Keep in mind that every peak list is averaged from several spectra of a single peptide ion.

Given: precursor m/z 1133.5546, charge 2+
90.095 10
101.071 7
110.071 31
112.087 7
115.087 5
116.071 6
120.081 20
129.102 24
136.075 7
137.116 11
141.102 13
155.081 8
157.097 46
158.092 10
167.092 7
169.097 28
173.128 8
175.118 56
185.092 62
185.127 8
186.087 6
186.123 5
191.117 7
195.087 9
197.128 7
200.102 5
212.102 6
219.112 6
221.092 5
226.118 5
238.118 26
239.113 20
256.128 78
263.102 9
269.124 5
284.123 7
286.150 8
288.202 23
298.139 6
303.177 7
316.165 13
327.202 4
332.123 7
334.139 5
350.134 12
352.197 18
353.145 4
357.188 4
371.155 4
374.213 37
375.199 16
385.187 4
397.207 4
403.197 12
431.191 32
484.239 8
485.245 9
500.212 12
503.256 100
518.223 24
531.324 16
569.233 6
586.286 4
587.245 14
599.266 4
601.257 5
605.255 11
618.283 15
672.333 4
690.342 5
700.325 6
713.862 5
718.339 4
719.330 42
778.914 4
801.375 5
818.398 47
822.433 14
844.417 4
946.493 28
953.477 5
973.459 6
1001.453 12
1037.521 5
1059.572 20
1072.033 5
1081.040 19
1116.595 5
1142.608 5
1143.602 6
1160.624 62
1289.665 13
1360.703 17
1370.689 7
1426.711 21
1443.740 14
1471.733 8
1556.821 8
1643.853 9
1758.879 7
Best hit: SPAFDSIM[Carbamidomethyl]AETLKVTDEAQR - near certain, 99%
Modified residues: carbamidomethylation on M8
Explained intensity: 70%
Backbone bonds with an ion: 18 of 19
Taxon: Escherichia coli
Peak annotations: y1 175.12; y2 303.18; y3 374.21; y4 503.26; y5 618.28; y6 719.33; y7 818.40; y8 946.49; y9 1059.57; y10 1160.62; y11 1289.67; y12 1360.70; b2 185.09; b3 256.13; b4 403.20; b5 518.22; b6 605.26; b7 718.34; y1-NH3 158.09; y2-NH3 286.15; y3-NH3 357.19; y4-H2O 485.25; y5-NH3 601.26; y7-NH3 801.38; y10-H2O 1142.61; y10-NH3 1143.60; y19-H2O 2+ 1081.04; b3-H2O 238.12; b4-H2O 385.19; b5-H2O 500.21; b6-H2O 587.25; b7-H2O 700.33; b18-H2O 2+ 973.46; a2 157.10; a4 375.20; a7 690.34; int(PA-CO) 141.10; int(PA) 169.10; int(AF-CO) 191.12; int(AQ) 200.10; int(AF) 219.11; int(FD) 263.10; int(PAF) 316.17; int(FDS-H2O) 332.12; int(AFD) 334.14; int(FDS) 350.13; int(PAFD) 431.19; Imm-Q 101.07; Imm-R-NH3 112.09; Imm-F 120.08

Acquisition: The origin of the sample is Escherichia coli. Fragmentation was done with HCD.